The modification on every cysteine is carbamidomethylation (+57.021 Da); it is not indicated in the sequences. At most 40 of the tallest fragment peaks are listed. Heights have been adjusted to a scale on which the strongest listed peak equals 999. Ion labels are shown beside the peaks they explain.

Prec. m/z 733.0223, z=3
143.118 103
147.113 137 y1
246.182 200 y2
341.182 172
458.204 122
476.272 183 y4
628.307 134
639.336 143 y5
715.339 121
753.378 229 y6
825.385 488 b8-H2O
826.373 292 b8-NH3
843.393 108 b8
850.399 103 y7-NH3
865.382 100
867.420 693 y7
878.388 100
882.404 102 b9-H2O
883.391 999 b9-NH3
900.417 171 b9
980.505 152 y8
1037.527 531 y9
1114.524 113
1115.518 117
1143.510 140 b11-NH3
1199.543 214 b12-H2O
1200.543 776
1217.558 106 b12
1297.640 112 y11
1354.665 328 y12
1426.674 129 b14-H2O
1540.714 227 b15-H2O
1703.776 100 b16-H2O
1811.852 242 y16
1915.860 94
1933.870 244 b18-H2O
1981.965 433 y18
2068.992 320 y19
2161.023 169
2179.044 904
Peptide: QSGIGREN[Deamidated]GPYGINNYTEVK [high, 90%]
Molecular formula: C94H145N27O34
Precursor neutral mass: 2196.045 Da
Order taken from the database: G3-I4, G5-N8, P10-Y11, T17-E18

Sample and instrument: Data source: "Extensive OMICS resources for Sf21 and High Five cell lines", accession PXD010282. The study's record names Spodoptera frugiperda and Trichoplusia ni. Conditions of this sample: strain: High Five; material: cells; extract: tryptic peptides, high pH reversed-phase prefractionated; method: MaxQuant Andromeda peak list, HCD FTMS. Enzyme used for proteolysis: trypsin. Multiply charged fragments may be listed at their singly charged m/z, since the data were charge-deconvoluted.